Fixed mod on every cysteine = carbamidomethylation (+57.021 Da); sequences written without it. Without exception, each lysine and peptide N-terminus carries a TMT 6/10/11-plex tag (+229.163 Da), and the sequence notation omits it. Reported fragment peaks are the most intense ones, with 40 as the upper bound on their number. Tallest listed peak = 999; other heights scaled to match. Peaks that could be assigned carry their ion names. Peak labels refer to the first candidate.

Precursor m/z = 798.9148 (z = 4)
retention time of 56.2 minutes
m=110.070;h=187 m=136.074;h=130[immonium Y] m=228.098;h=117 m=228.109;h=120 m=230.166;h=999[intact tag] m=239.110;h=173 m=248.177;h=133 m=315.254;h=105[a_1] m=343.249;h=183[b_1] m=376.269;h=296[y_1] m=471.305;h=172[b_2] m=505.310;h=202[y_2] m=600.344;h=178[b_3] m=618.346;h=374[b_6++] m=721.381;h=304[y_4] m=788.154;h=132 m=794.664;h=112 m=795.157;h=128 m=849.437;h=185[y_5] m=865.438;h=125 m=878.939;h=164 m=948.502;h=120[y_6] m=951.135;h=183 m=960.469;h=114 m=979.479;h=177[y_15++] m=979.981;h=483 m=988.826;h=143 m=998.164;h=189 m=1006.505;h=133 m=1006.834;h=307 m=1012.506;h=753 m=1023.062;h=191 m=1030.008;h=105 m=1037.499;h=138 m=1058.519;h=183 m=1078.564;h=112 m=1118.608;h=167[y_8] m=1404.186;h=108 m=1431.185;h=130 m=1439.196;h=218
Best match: LQEYKDTCSTAYRGIVQSEEK (99%)
Modifications: only the fixed ones; Formula: C130[13C]12H229N32[15N]3O45S; Theoretical neutral mass: 3191.6741 Da; Precursor error: -13.8 ppm; Intensity explained: 42%; Bonds covered: 10 of 20; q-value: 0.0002; From protein: Exocyst complex component 4 (Exoc4, O35382); Residues: 613-633

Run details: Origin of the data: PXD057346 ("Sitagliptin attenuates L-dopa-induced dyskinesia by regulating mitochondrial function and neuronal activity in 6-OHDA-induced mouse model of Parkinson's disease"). The sample originates from Mus musculus. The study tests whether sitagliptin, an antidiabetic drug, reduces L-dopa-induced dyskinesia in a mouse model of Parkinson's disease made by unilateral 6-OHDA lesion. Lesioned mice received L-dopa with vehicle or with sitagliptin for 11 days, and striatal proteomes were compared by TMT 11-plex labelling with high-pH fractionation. Striatal proteins digested on S-Trap with trypsin/LysC, TMT 11-plex labelled, pooled, high-pH reversed-phase fractionated into 24 fractions; nanoLC on C18 with Orbitrap Exploris 240 plus FAIMS Pro (CV -45/-60), HCD MS/MS. Conditions of this sample: run type: fraction series; material: striatum; mixed conditions: vehicle + L-dopa and sitagliptin + L-dopa; fraction: fraction 05. The digesting enzyme was trypsin. Acquisition: HCD on Orbitrap Exploris 240.